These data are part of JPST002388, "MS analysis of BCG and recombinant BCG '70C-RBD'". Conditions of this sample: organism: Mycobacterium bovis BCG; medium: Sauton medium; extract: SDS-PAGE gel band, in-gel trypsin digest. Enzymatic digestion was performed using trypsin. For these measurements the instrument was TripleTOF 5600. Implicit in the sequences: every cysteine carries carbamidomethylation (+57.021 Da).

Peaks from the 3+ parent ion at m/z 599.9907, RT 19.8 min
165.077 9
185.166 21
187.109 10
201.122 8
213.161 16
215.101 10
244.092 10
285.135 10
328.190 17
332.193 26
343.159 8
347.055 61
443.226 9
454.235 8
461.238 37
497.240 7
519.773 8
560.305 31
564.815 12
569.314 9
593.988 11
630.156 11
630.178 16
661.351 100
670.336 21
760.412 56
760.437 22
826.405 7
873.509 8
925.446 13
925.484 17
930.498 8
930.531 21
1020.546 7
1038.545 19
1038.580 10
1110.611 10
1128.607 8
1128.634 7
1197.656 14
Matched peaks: 332.193 (y4), 461.238 (y5 +E), 560.305 (y6 +V), 661.351 (y7 +T), 760.412 (y8 +V), 873.509 (y9 +L), 930.531 (y10 +G), 1128.634 (y12 +PT), 564.815 (y12++), 213.161 (b2 +VL), 328.190 (b3 +D), 670.336 (b6 +VDQ), 925.446 (b9 +PTG), 1038.545 (b10 +L), 201.122 (y2-NH3), 443.226 (y5-H2O), 1110.611 (y12-H2O), 1020.546 (b10-H2O), 185.166 (a2), 593.988 (p-H2O+++), 187.109 (DV-CO internal), 215.101 (DV internal), 244.092 (DQ internal)
Suggested sequence: VLDVDQPTGLVTVEGGAK
Confidence: secure, 99%
Also possible: n/a
Modified residues: none; Molecular formula: C78H132N20O28; Bonds covered: 10 of 17; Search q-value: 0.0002; Residues whose order the peaks leave open: V1-L2, V4-Q6, P7-T8, G15-K18